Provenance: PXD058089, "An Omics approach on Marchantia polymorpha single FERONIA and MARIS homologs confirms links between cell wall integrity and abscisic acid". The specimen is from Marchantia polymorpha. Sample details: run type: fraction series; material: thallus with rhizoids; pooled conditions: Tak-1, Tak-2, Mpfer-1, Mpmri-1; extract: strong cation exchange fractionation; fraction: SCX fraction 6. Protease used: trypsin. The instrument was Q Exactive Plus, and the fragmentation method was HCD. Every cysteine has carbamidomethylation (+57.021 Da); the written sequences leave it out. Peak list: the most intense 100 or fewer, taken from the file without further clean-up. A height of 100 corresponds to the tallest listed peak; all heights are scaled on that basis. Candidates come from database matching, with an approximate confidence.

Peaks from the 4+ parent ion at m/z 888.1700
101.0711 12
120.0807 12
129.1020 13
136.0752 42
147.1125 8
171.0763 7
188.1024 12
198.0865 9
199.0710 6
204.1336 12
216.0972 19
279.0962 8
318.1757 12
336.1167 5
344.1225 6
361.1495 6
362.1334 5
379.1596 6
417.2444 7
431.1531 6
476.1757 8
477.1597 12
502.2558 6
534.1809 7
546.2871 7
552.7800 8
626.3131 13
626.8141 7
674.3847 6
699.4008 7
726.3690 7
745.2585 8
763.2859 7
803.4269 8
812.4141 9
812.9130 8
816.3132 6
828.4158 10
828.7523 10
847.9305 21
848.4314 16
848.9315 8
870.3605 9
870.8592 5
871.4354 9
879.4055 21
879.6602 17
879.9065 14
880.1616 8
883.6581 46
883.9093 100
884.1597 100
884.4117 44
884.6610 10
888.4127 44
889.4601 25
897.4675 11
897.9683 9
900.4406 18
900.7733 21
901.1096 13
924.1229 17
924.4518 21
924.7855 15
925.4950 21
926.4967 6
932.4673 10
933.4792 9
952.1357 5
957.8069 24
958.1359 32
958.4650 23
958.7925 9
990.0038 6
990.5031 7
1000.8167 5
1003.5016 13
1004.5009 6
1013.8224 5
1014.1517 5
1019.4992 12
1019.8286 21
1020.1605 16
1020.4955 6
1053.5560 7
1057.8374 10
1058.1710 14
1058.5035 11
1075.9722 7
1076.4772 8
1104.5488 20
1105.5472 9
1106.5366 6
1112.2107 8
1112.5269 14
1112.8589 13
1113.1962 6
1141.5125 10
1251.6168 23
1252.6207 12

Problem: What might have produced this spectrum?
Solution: {"QSYDGQTASEGGFDKNAVATASIFTAEEKEVNGK": "very high"}

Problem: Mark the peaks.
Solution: 147.1125 y_1 +K, 204.1336 y_2 +G, 318.1757 y_3 +N, 417.2444 y_4 +V, 546.2871 y_5 +E, 674.3847 y_6 +K, 803.4269 y_7 +E, 932.4673 y_8 +E, 1003.5016 y_9 +A, 502.2558 y_9(2+), 1104.5488 y_10 +T, 552.7800 y_10(2+), 1251.6168 y_11 +F, 626.3131 y_11(2+), 726.3690 y_13(2+) +SI, 812.4141 y_15(2+) +TA, 847.9305 y_16(2+) +A, 897.4675 y_17(2+) +V, 990.0038 y_19(2+) +NA, 828.4158 y_24(3+), 871.4354 y_25(3+) +E, 900.4406 y_26(3+) +S, 924.1229 y_27(3+) +A, 957.8069 y_28(3+) +T, 1019.4992 y_30(3+) +GQ, 1057.8374 y_31(3+) +D, 216.0972 b_2 +QS, 379.1596 b_3 +Y, 129.1020 y_1-18, 198.0865 b_2-18, 199.0710 b_2-17, 361.1495 b_3-18, 362.1334 b_3-17, 476.1757 b_4-18, 477.1597 b_4-17, 534.1809 b_5-17, 763.2859 b_7-17, 870.3605 b_17-17(2+), 1141.5125 b_23-17(2+), 101.0711 a_1, 188.1024 a_2, 883.6581 precursor-18(4+), 883.9093 precursor-17(4+), 279.0962 internal-YD, 336.1167 internal-YDG, 120.0807 F immonium, 136.0752 Y immonium, 626.8141 y_11(2+) 13C, 812.9130 y_15(2+) 13C, 828.7523 y_24(3+) 13C, 848.4314 y_16(2+) 13C, 848.9315 y_16(2+) 13C2, 870.8592 b_17-17(2+) 13C, 884.1597 precursor-17(4+) 13C, 884.4117 precursor-17(4+) 13C2, 884.6610 precursor-17(4+) 13C3, 897.9683 y_17(2+) 13C, 900.7733 y_26(3+) 13C, 901.1096 y_26(3+) 13C2, 924.4518 y_27(3+) 13C, 924.7855 y_27(3+) 13C2, 958.1359 y_28(3+) 13C, 958.4650 y_28(3+) 13C2, 958.7925 y_28(3+) 13C3, 990.5031 y_19(2+) 13C, 1004.5009 y_9 13C, 1019.8286 y_30(3+) 13C, 1020.1605 y_30(3+) 13C2, 1020.4955 y_30(3+) 13C3, 1058.1710 y_31(3+) 13C, 1058.5035 y_31(3+) 13C2, 1105.5472 y_10 13C, 1252.6207 y_11 13C

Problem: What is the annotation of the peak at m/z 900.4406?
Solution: The peak at m/z 900.4406 is assigned to y_26(3+), which represents the last 26 residues (SEGGFDKNAVATASIFTAEEKEVNGK), charge 3+.

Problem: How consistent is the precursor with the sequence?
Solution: The calculated m/z comes out at 888.1709, for an error of -1.0 ppm.

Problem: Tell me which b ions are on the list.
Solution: b2 and b3.